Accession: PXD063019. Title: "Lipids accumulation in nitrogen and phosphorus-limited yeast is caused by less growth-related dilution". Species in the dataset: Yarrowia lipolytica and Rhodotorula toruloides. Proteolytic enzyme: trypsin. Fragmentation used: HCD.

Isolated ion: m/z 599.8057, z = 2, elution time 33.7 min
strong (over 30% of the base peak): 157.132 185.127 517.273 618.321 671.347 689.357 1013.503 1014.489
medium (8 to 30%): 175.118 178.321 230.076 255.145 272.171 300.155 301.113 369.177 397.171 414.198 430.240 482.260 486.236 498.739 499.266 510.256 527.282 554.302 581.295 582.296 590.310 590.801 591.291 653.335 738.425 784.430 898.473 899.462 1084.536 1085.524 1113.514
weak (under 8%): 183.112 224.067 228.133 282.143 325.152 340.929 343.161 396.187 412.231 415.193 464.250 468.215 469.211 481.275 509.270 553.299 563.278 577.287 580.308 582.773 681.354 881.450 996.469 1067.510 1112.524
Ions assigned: 671.347 y7-H2O, 618.321 y6, 689.357 y7, 1014.489 y10, 517.273 y5, 157.132 a2, 185.127 b2, 590.801 parent-H2O(2+), 397.171 b4, 482.260 a5, 369.177 a4, 272.171 y2, 784.430 y8-H2O, 430.240 y4, 1085.524 y11, 581.295 b6, 591.291 parent-NH3(2+), 499.266 y5-H2O, 510.256 b5, 300.155 b3, 899.462 y9, 255.145 y2-NH3, 498.739 y10-H2O(2+), 175.118 y1, 282.143 b3-H2O, 881.450 y9-H2O, 996.469 y10-H2O, 343.161 internal-SGTP, 553.299 a6, 412.231 y4-H2O, 1067.510 y11-H2O, 563.278 b6-H2O
Ranking: {"LADN[Ammonia-loss]LATSGTPR": "55%"}